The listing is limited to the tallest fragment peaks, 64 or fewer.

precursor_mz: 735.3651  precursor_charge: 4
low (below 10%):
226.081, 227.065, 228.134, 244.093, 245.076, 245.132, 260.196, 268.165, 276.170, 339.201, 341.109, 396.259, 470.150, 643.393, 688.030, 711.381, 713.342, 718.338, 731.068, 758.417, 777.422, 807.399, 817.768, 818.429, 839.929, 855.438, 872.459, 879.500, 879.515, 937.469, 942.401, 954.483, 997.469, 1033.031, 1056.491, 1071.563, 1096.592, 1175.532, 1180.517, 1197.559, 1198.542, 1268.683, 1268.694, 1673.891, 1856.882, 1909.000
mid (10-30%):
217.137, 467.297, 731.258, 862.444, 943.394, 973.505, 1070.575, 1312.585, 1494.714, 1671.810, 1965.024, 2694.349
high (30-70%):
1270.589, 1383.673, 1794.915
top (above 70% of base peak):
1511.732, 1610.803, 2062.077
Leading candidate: EDNENFKPGLAIVQIGDREDSTSYIK (prob. 0.90)
Modified residues: none; Chemical formula: C127H200N34O46; Precursor error: -1.5 ppm; Matched intensity: 66%; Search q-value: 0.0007; Protein match: C-1-tetrahydrofolate synthase, cytoplasmic (NEMVEDRAFT_v1g158170, A7RG51); Protein positions: 30-55; Observed mass: 2937.431 Da
Fragment ions: 226.081 (int. NE-H2O), 227.065 (b2-H2O), 228.134 (int. VQ), 244.093 (int. NE), 245.076 (b2), 260.196 (y2), 268.165 (int. PGL), 276.170 (int. FK), 339.201 (int. PGLA), 341.109 (b3-H2O), 396.259 (int. KPGL), 470.150 (b4-H2O), 688.030 (y19^3), 731.258 (b6-H2O), 817.768 (y22^3), 862.444 (y15^2), 1197.559 (b11-H2O), 1198.542 (b11-NH3), 1270.589 (y11), 1383.673 (y12), 1494.714 (y13-NH3), 1511.732 (y13), 1610.803 (y14), 1794.915 (y16), 1965.024 (y18), 2062.077 (y19), 2694.349 (y24)

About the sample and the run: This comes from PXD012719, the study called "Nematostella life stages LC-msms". Source species: Nematostella vectensis. Digestion was done with trypsin. Acquisition was done on Q Exactive. Fragments with a clear isotope pattern were recalculated as singly charged ions.